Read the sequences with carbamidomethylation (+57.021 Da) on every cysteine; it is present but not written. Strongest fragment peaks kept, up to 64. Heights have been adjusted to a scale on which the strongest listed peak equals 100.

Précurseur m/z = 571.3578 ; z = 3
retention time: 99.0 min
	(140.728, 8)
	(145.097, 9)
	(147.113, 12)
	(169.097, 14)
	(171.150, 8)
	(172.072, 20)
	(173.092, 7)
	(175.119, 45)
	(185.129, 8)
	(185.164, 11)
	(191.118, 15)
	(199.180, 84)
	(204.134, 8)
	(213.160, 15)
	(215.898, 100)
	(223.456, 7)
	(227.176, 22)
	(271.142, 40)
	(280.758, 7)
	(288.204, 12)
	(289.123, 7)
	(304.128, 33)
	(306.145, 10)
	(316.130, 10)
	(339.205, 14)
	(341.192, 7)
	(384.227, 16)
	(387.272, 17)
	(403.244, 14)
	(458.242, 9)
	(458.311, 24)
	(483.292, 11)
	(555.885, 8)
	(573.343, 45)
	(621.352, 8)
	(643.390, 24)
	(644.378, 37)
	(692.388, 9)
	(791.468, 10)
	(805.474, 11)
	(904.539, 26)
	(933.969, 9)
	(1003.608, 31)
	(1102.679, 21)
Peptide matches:
- LLGNVLVVVLARNFGK [99%]
Modified residues: none
Molecular formula: C80H138N22O19
Monoisotopic mass: 1711.0509 Da
Intensity explained: 35%
Source protein: Hemoglobin subunit beta (HBB, P02070)
Residues: 104-119
Order not fixed by the main ion series: G3-L6, R12-F14
Fragment matches: 147.11 [y1], 204.13 [y2], 621.35 [y5], 692.39 [y6], 805.47 [y7], 403.24 [y7²⁺], 904.54 [y8], 1003.61 [y9], 1102.68 [y10], 227.18 [b2], 199.18 [a2], 271.14 [internal GNV], 384.23 [internal LGNV]

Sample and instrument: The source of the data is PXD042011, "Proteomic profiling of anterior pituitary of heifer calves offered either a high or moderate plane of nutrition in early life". Species sampled: Bos taurus. Peptides were generated by digestion with trypsin. The spectra come from Q Exactive HF, and fragmentation was by HCD.